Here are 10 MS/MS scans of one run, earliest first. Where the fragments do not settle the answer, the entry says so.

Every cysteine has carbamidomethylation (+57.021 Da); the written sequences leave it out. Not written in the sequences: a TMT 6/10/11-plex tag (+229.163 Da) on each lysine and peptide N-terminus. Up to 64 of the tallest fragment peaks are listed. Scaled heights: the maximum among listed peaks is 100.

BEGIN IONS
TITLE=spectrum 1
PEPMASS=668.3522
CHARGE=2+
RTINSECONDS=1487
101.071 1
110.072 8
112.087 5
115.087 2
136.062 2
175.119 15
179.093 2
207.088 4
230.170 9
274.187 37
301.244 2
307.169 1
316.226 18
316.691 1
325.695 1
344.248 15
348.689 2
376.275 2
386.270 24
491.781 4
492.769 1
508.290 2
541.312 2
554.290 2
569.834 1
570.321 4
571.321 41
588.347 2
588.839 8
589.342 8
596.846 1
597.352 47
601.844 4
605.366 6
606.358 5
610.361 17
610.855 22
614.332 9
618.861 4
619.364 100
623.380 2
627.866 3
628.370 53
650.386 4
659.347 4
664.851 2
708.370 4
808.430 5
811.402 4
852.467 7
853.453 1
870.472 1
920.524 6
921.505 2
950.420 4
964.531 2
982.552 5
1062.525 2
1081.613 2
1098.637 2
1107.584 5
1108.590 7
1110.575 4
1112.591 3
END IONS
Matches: {"RPTT[+79.9663]PAEVR": "good", "RPT[+79.9663]TPAEVR": "speculative"}
The fragments leave the site open.
Modifications: phosphorylation on T4; Formula: C51[13C]4H96N16[15N]O19P; Matched intensity: 43%
Annotated peaks (first sequence): imm. R-NH3 at 112.087 | y1 at 175.119 | whole tag at 230.170 | y2 at 274.187 | b1 at 386.270 | y5-NH3 at 554.290 | y5 at 571.321 | p-H3PO4^2 at 619.364 | p-H2O^2 at 659.347 | y8-H3PO4 at 852.467 | b7-H3PO4 at 964.531 | b7 at 1062.525

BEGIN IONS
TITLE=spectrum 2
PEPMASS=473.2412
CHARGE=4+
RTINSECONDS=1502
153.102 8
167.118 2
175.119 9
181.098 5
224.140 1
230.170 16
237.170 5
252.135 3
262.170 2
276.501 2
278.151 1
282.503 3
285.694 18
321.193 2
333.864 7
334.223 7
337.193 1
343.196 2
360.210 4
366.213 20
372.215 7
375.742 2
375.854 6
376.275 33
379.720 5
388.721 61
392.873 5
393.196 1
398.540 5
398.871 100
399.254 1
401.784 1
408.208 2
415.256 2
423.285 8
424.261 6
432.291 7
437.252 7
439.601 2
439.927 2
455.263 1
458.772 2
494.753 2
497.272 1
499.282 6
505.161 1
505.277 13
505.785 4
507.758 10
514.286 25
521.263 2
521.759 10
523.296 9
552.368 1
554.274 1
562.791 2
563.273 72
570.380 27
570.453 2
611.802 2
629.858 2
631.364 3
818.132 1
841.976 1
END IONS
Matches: {"HRPSS[+79.9663]PAT[+79.9663]PPPK": "good", "HRPS[+79.9663]SPAT[+79.9663]PPPK": "speculative"}
The fragments leave the site open.
Modifications: phosphorylation on S5 and phosphorylation on T8; Formula: C72[13C]8H132N20[15N]2O26P2; Matched intensity: 47%
Annotated peaks (first sequence): b2^3 at 175.119 | whole tag at 230.170 | y2^2 at 237.170 | b2^2 at 262.170 | y3^2 at 285.694 | y4^2 at 334.223 | y5-H3PO4^2 at 375.742 | y1 at 376.275 | b5-H3PO4^2 at 388.721 | b6-H3PO4^2 at 437.252 | b7^2 at 521.759 | b8-H3PO4^2 at 563.273 | y3 at 570.380 | b9-H3PO4^2 at 611.802

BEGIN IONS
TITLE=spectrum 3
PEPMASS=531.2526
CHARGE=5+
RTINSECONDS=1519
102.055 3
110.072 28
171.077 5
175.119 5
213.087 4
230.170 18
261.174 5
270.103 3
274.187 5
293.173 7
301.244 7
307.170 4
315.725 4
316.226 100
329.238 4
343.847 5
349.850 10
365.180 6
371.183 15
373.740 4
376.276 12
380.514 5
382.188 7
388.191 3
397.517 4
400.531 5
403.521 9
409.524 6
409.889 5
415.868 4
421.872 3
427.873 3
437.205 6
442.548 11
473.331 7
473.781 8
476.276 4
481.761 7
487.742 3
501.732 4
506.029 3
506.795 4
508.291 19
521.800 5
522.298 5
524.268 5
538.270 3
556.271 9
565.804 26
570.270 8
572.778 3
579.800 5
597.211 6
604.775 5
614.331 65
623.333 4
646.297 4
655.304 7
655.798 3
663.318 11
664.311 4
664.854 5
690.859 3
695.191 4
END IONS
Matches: {"VM[+15.9949]HTQCHSTPDS[+79.9663]AEDVRK": "good"}
Modifications: oxidation on M2 and phosphorylation on S12; Formula: C100[13C]8H177N30[15N]2O39PS2; Matched intensity: 66%
Annotated peaks: imm. E at 102.055 | imm. H at 110.072 | internal-PD at 213.087 | whole tag at 230.170 | a1 at 301.244 | b3^2 at 307.170 | y3^2 at 316.226 | b1 at 329.238 | y4^2 at 373.740 | y1 at 376.276 | b7^3 at 380.514 | b8^3 at 409.524 | y9^3 at 442.548 | y6^2 at 473.781 | b2 at 476.276 | b6^2 at 501.732 | y7-H3PO4^2 at 508.291 | y8-H3PO4^2 at 565.804 | b7^2 at 570.270 | b8-H2O^2 at 604.775 | y9-H3PO4^2 at 614.331 | b9-H2O^2 at 655.304 | b9-NH3^2 at 655.798 | y9^2 at 663.318 | b9^2 at 664.311 | y10-H3PO4^2 at 664.854 | internal-PDS[+79.9663]AED at 695.191

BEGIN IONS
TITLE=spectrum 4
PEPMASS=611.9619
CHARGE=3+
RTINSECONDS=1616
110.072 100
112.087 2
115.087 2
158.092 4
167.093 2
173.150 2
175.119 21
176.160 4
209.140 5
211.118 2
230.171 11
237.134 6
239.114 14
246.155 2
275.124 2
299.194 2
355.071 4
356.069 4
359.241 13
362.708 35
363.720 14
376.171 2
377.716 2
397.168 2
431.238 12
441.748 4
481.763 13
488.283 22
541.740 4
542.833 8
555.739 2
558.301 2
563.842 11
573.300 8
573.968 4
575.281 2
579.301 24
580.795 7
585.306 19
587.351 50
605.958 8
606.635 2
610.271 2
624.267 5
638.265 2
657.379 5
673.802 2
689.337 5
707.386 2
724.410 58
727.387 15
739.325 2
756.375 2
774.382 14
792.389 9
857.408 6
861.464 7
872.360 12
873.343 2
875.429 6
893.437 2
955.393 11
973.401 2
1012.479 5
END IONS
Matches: {"S[+79.9663]TSATDTHHVELAR": "good"}
Modifications: phosphorylation on S1; Formula: C70[13C]4H122N22[15N]O29P; Matched intensity: 77%
Annotated peaks: imm. H at 110.072 | imm. R-NH3 at 112.087 | y1-NH3 at 158.092 | y1 at 175.119 | internal-HV-CO at 209.140 | internal-TH-CO at 211.118 | whole tag at 230.171 | internal-HV at 237.134 | internal-TH at 239.114 | y2 at 246.155 | internal-HH at 275.124 | y3 at 359.241 | y6^2 at 362.708 | internal-THH at 376.171 | b1 at 397.168 | y7^2 at 431.238 | y8^2 at 481.763 | y4 at 488.283 | b8^2 at 555.739 | b9-H3PO4^2 at 575.281 | p-H3PO4^3 at 579.301 | y10-H2O^2 at 580.795 | y5 at 587.351 | p-H2O^3 at 605.958 | b9^2 at 624.267 | b10^2 at 673.802 | b11-H3PO4^2 at 689.337 | y6-NH3 at 707.386 | y6 at 724.410 | b5-H2O at 739.325 | b6-H3PO4 at 774.382 | y7 at 861.464 | b6 at 872.360 | b7-H3PO4 at 875.429 | b7-H2O at 955.393 | b7 at 973.401 | b8-H3PO4 at 1012.479

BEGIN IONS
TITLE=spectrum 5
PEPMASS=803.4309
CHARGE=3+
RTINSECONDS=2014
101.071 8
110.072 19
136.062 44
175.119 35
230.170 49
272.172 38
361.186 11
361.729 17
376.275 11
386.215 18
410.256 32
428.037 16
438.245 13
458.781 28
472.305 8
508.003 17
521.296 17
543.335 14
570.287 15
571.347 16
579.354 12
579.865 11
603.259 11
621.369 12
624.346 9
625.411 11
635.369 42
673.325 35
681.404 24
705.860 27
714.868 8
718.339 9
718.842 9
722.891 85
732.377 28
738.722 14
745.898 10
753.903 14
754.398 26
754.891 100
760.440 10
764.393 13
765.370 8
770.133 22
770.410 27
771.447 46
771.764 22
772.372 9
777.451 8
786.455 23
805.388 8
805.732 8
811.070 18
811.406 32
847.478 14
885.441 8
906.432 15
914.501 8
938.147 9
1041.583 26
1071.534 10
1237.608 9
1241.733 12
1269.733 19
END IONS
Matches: {"RAPAPPPPQQPPPS[+79.9663]PVVPNR": "firm"}
Modifications: phosphorylation on S14; Formula: C103[13C]4H172N30[15N]O30P; Matched intensity: 28%
Annotated peaks: imm. Q at 101.071 | y1 at 175.119 | whole tag at 230.170 | b5^2 at 361.729 | y3 at 386.215 | b6^2 at 410.256 | b7^2 at 458.781 | y10-H3PO4^2 at 521.296 | y10^2 at 570.287 | b9^2 at 571.347 | b10^2 at 635.369 | y6 at 681.404 | y8-H3PO4 at 847.478 | y10-H3PO4 at 1041.583 | a10 at 1241.733 | b10 at 1269.733

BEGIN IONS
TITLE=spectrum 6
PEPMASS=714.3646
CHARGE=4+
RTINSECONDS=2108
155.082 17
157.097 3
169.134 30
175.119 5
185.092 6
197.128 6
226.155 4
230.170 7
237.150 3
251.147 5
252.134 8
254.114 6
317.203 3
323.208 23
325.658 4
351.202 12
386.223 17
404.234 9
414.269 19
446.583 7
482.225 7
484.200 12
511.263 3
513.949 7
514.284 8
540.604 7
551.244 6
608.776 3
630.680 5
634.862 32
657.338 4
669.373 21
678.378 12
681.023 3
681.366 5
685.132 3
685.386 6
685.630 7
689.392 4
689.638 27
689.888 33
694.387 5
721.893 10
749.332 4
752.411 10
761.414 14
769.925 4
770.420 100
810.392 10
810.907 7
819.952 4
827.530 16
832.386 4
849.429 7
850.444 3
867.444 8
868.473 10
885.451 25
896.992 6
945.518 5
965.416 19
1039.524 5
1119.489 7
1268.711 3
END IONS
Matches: {"SS[+79.9663]PPATDPGPVPSSPSQEPPTKR": "tentative", "SSPPAT[+79.9663]DPGPVPSSPSQEPPTKR": "tentative"}
The fragments leave the site open.
Annotated peaks (first sequence): internal-PG at 155.082 | internal-PS-CO at 157.097 | internal-PV-CO at 169.134 | y1 at 175.119 | internal-PS at 185.092 | internal-PV at 197.128 | whole tag at 230.170 | internal-PGP at 252.134 | b1 at 317.203 | internal-PGPV at 351.202 | b2-H3PO4 at 386.223 | y5^2 at 414.269 | internal-PPATD at 482.225 | b2 at 484.200 | y12^3 at 513.949 | y12^3 M+1 at 514.284 | y16^3 at 630.680 | y9^2 at 634.862 | y10-H2O^2 at 669.373 | y10^2 at 678.378 | y11^2 at 721.893 | b6-H3PO4 at 752.411 | y12-H2O^2 at 761.414 | y12^2 at 770.420 | y13^2 at 819.952 | y5 at 827.530 | b6-H2O at 832.386 | b7-H3PO4 at 867.444 | y14^2 at 868.473 | y15^2 at 896.992 | y16^2 at 945.518 | b7 at 965.416 | b9 at 1119.489 | y9 at 1268.711

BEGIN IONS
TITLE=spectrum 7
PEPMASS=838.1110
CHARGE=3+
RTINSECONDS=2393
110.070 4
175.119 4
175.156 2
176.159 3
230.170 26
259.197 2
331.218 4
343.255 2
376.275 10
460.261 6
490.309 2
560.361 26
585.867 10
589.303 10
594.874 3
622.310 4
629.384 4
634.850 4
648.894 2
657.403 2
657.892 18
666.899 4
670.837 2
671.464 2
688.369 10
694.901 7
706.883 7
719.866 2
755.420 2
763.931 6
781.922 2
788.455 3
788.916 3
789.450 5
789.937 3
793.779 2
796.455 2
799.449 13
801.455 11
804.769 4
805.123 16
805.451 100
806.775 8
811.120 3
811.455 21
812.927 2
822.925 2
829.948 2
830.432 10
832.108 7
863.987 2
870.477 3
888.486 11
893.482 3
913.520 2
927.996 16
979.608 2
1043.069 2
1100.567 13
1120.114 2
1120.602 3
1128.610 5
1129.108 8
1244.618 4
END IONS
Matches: {"TEEVLSPDGSPSKS[+79.9663]PSK": "firm"}
Modifications: phosphorylation on S14; Formula: C97[13C]12H182N22[15N]3O39P; Matched intensity: 65%
Annotated peaks: whole tag at 230.170 | b1 at 331.218 | y1 at 376.275 | b2 at 460.261 | y3 at 560.361 | y7-H3PO4^2 at 585.867 | b3 at 589.303 | y4-H3PO4 at 629.384 | y7^2 at 634.850 | y9-H3PO4^2 at 657.892 | b4 at 688.369 | y9^2 at 706.883 | y11-H3PO4^2 at 763.931 | b5 at 801.455 | p-H3PO4^3 at 805.451 | y11^2 at 812.927 | p-H2O^3 at 832.108 | y13-H3PO4^2 at 863.987 | b6-H2O at 870.477 | b6 at 888.486 | b13^2 at 893.482 | y14-H3PO4^2 at 913.520 | b14-H3PO4^2 at 927.996 | b8 at 1100.567 | b10 at 1244.618

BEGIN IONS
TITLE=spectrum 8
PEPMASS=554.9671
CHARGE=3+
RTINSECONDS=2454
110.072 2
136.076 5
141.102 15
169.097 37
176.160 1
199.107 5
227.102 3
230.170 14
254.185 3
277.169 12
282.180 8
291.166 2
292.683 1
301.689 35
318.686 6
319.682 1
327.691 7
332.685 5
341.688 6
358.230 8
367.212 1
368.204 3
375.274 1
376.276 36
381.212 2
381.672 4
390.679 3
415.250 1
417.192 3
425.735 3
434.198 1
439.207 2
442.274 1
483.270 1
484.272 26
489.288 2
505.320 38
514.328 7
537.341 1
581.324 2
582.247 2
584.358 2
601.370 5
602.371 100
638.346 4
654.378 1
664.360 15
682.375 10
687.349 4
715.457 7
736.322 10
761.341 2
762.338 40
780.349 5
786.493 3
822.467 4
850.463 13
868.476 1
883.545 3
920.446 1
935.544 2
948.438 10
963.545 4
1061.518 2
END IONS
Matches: {"QGS[+79.9663]PTPALPEK": "firm"}
Modifications: phosphorylation on S3; Formula: C65[13C]8H122N15[15N]2O24P; Matched intensity: 77%
Annotated peaks: internal-PA-CO at 141.102 | internal-PA at 169.097 | internal-PT at 199.107 | internal-PE at 227.102 | whole tag at 230.170 | internal-PAL at 282.180 | y3-H2O^2 at 292.683 | y3^2 at 301.689 | b1 at 358.230 | y1 at 376.276 | b2 at 415.250 | y6^2 at 442.274 | b3-H3PO4 at 484.272 | y2 at 505.320 | b4-H3PO4 at 581.324 | b3 at 582.247 | y3-H2O at 584.358 | y3 at 602.371 | b5-H3PO4 at 682.375 | y4 at 715.457 | b5-H2O at 762.338 | b5 at 780.349 | y5 at 786.493 | b7-H3PO4 at 850.463 | y6 at 883.545 | a7 at 920.446 | b7 at 948.438 | b8-H3PO4 at 963.545 | b8 at 1061.518

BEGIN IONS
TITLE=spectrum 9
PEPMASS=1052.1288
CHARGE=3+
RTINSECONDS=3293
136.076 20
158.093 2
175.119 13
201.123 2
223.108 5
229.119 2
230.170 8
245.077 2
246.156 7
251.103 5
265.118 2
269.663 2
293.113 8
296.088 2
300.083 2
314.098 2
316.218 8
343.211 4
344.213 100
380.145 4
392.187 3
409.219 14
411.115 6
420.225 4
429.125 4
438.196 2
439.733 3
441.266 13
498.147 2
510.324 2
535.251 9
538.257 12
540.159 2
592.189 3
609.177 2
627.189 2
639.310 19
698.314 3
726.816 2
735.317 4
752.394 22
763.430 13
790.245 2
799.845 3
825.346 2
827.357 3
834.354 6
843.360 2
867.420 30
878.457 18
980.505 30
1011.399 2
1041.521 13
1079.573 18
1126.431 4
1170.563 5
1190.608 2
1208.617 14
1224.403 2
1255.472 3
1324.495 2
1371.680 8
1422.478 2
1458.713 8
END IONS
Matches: {"NPPPQDYES[+79.9663]DDESYEVLDLTEYAR": "firm"}
Modifications: phosphorylation on S9; Formula: C131[13C]4H198N30[15N]O54P; Matched intensity: 85%
Annotated peaks: imm. Y at 136.076 | y1-NH3 at 158.093 | y1 at 175.119 | internal-EV-CO at 201.123 | internal-SY-CO at 223.108 | internal-EV at 229.119 | whole tag at 230.170 | internal-DE at 245.077 | y2 at 246.156 | internal-SY at 251.103 | internal-YE-CO at 265.118 | internal-YE at 293.113 | a1 at 316.218 | b1 at 344.213 | internal-ESY at 380.145 | y3 at 409.219 | internal-PPPQ at 420.225 | internal-PPQD at 438.196 | b2 at 441.266 | a3 at 510.324 | internal-PPPQD at 535.251 | y4 at 538.257 | y5 at 639.310 | internal-PPPQDY at 698.314 | y6 at 752.394 | b5 at 763.430 | y7 at 867.420 | b6 at 878.457 | y8 at 980.505 | b7 at 1041.521 | y9 at 1079.573 | b8 at 1170.563 | y10-H2O at 1190.608 | y10 at 1208.617 | y11 at 1371.680 | y12 at 1458.713

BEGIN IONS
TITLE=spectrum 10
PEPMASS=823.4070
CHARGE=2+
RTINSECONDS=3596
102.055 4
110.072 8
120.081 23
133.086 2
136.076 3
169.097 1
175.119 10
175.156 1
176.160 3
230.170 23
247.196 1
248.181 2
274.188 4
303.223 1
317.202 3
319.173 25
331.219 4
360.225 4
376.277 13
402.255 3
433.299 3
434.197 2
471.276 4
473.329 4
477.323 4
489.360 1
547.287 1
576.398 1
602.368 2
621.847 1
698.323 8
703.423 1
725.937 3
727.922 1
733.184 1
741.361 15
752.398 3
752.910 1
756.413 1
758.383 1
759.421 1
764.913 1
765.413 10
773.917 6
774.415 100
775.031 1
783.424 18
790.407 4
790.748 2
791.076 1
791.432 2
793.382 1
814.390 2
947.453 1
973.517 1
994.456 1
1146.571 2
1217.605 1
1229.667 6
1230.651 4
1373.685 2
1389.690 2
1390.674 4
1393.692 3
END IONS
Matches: {"TASLTSAAS[+79.9663]IDGSR": "fair", "TASLTS[+79.9663]AASIDGSR": "speculative"}
The fragments leave the site open.
Annotated peaks (first sequence): y1 at 175.119 | whole tag at 230.170 | a1 at 303.223 | y3 at 319.173 | b1 at 331.219 | b2 at 402.255 | y4 at 434.197 | b3-H2O at 471.276 | y5 at 547.287 | b4 at 602.368 | b5 at 703.423 | y8-H3PO4 at 758.383 | p-H3PO4^2 at 774.415 | p-H2O^2 at 814.390 | y12-H3PO4 at 1146.571 | y13-H3PO4 at 1217.605 | b11-H3PO4 at 1229.667 | b13-H3PO4 at 1373.685

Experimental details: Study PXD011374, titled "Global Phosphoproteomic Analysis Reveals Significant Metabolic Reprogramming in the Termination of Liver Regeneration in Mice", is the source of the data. The analysed material came from Mus musculus. Sample details: material: liver; extract: phosphopeptides (IMAC enrichment). The protein sample was treated with trypsin for digestion. Acquisition: HCD on Q Exactive Plus.